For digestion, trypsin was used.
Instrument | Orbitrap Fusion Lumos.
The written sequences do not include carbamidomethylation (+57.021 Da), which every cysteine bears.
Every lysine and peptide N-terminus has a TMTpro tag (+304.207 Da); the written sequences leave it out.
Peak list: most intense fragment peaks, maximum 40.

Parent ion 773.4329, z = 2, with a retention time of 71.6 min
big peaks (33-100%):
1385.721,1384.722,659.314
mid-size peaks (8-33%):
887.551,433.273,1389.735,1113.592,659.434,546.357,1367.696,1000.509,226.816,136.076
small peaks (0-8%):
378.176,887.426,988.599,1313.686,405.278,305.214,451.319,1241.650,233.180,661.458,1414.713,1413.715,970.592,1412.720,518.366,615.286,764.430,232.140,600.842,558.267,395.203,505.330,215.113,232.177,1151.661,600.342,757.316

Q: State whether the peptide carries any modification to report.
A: None to report.

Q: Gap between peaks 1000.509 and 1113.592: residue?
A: The distance between the peaks is 113.083, which fits the residue mass of leucine or isoleucine (L/I), 113.084.

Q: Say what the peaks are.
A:
136.076 imm(Y)
215.113 y2-NH3
232.140 y2
305.214 tag ion
378.176 y3-NH3
395.203 y3
405.278 a1
433.273 b1
518.366 a2
546.357 b2
558.267 y4
659.314 y5
659.434 b3
757.316 y6-NH3
764.430 precursor-H2O²⁺
887.426 y7
887.551 b5
970.592 b6-H2O
988.599 b6
1000.509 y8
1113.592 y9
1151.661 b7

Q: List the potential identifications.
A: {"QILLDTYYGR": "99%"}

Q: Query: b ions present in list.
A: b1, b2, b3, b5, b6 and b7.

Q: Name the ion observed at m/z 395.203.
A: The ion y3 accounts for m/z 395.203: the last 3 residues (YGR), charge 1+.